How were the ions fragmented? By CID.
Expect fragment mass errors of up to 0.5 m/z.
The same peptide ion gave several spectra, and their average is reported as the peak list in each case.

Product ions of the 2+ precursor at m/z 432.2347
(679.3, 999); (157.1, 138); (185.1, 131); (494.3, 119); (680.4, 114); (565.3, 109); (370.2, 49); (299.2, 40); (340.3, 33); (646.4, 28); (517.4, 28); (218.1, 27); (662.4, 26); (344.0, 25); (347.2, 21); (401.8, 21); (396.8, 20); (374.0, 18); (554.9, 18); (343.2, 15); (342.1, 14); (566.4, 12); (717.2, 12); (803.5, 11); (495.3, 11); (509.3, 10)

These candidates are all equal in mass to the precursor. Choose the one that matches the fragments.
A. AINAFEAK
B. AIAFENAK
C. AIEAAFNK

Choice A (AINAFEAK).

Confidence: 0.99
Marked peaks: 157.1 is a2 | 185.1 is b2 | 218.1 is y2 | 299.2 is b3 | 340.3 is y6²⁺ | 347.2 is y3 | 370.2 is b4 | 494.3 is y4 | 495.3 is y4+i | 517.4 is b5 | 565.3 is y5 | 566.4 is y5+i | 646.4 is b6 | 662.4 is y6-NH3 | 679.3 is y6 | 680.4 is y6+i